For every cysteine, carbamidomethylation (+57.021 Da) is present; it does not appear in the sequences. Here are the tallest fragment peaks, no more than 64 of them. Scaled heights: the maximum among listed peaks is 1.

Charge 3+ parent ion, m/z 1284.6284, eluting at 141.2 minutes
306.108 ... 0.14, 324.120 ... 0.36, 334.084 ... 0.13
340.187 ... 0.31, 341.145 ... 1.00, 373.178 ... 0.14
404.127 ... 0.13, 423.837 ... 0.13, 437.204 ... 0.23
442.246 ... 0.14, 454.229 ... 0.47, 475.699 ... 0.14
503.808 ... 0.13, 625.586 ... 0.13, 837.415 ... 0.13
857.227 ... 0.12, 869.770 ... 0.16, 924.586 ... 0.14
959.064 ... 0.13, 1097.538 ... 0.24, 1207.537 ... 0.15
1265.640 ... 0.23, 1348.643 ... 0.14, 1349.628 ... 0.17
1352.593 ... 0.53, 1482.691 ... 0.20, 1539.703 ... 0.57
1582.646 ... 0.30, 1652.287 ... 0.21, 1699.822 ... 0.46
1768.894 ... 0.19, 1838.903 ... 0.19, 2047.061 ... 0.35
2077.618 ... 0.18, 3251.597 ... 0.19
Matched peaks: y10 = 1097.538, y12 = 1265.640, y14 = 1482.691, y15 = 1539.703, y20 = 2047.061, y32(2+) = 1699.822, b3 = 341.145, b4 = 454.229, b3-NH3 = 324.120, b4-NH3 = 437.204, int. PEL = 340.187
Leading candidate: NPELPPANEMPESYHVPIALIGCGPASVSCASFLAR
Confidence in the match: tentative, 60%
Observed mass: 3850.863 Da

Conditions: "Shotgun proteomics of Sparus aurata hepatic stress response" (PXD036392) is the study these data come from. Sample origin: Sparus aurata. Recorded for this sample: material: liver; trial: net handling; time: 45 days. Cleavage enzyme: trypsin. MS/MS acquired on Q Exactive.